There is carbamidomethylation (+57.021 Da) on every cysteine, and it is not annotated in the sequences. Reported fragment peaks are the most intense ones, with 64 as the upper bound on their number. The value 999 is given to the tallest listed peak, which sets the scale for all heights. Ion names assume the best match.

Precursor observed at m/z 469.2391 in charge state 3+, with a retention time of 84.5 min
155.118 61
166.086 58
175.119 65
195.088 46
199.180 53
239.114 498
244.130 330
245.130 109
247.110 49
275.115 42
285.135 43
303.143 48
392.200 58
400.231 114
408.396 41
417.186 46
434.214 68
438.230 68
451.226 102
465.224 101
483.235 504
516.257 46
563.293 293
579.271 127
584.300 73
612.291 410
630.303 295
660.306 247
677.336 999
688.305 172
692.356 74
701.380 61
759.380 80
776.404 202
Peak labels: 244.13 [y2]; 400.23 [y3]; 563.29 [y4]; 677.34 [y5]; 776.40 [y6]; 584.30 [y9^2]; 239.11 [b2]; 483.24 [b4]; 630.30 [b5]; 660.31 [y5-NH3]; 759.38 [y6-NH3]; 465.22 [b4-H2O]; 612.29 [b5-H2O]; 245.13 [internal-PF]; 434.21 [internal-NYR]
Proposed sequence: HTPFFVNYRPQ
ID confidence: very strong, 99%
Other possibilities: none close
Modified residues: none; Elemental formula: C67H92N18O16; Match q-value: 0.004; Taxon: Aquifex aeolicus; Observed mass: 1404.695 Da; Specificity: one end was not made by the enzyme; Residues the ladder does not order: H1-T2, P3-F4, P10-Q11

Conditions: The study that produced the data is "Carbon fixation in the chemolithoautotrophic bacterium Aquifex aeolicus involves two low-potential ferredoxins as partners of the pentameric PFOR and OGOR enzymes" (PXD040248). This sample is of Aquifex aeolicus origin. Sample details: strain: VF5; material: cells; medium: SME mineral medium with H2/CO2 and thiosulfate; time: late exponential phase; extract: soluble fraction. For digestion, trypsin was used. Fragmentation was carried out by HCD, with Q Exactive as the instrument.